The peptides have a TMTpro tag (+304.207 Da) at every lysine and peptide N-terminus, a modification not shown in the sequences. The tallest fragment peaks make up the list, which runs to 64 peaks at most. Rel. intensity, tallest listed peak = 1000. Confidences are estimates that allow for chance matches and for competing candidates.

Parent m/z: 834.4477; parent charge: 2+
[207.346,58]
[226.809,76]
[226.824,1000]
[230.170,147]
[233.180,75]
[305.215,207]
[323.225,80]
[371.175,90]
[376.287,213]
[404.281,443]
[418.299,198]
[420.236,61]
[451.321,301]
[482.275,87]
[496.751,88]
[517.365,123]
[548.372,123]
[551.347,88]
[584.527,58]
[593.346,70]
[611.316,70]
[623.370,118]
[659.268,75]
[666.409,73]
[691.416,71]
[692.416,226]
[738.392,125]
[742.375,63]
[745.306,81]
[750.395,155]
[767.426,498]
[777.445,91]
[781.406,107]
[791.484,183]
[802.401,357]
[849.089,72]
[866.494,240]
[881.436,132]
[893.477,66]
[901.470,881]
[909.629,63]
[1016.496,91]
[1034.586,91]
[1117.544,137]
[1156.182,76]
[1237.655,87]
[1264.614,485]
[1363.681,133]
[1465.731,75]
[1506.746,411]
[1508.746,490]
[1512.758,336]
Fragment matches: [(802.401, "y7"), (901.470, "y8"), (1016.496, "y9"), (1117.544, "y10"), (1264.614, "y11"), (404.281, "b1"), (551.347, "b2"), (767.426, "b4"), (866.494, "b5"), (1034.586, "b7"), (376.287, "a1"), (371.175, "int. PAMA"), (305.215, "cleaved tag")]
Rank 1: VFTDVPAMAWAR (confident, 99%)
Mods: only the fixed ones
Molecular formula: C71[13C]7H119N17[15N]2O19S
Precursor mass error: -1.0 ppm
Explained intensity: 39%
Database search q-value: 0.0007
From protein: FliG protein (fliG, Q6MIY0)
Protein positions: 289-300
Taxon: Bdellovibrio bacteriovorus
Order taken from the database: P6-A7, M8-R12

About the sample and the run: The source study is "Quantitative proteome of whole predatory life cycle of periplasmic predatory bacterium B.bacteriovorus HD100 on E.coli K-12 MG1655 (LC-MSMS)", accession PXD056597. The specimen is from Bdellovibrio bacteriovorus HD100. Experimental condition: strain: HD100 and K-12 MG1655; material: cell pellet; genotype: wild type; medium: Ca/HEPES buffer. Protease for the digest: trypsin. Analysis was carried out on Orbitrap Fusion Lumos.